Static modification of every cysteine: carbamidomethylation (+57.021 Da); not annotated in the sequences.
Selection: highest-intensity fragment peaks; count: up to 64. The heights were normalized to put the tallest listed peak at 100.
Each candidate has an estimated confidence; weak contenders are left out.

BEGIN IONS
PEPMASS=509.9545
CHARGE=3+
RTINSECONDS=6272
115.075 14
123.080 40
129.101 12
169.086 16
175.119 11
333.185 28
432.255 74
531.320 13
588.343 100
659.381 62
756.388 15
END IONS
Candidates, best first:
1. VDTAQLAGLAGVVSAR, 90%
Precursor error: +0.0 ppm; Intensity explained: 79%; Taxon: Chlamydomonas reinhardtii; Order not shown by the fragments: V1-G8, S14-A15
Identified fragments:
| m/z | ion |
|---|---|
| 175.119 | y1 |
| 333.185 | y3 |
| 432.255 | y4 |
| 531.320 | y5 |
| 588.343 | y6 |
| 659.381 | y7 |
| 756.388 | b8 |

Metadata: Organism of origin: Chlamydomonas reinhardtii. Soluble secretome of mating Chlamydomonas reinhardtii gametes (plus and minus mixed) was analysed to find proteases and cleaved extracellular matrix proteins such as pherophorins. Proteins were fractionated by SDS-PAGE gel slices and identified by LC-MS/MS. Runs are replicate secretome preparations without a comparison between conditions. The sample: material: soluble secretome of mating gametes; extract: SDS-PAGE gel slice, tryptic digest. Proteins were cut into peptides with trypsin. Measurements were performed with Orbitrap Fusion as the instrument.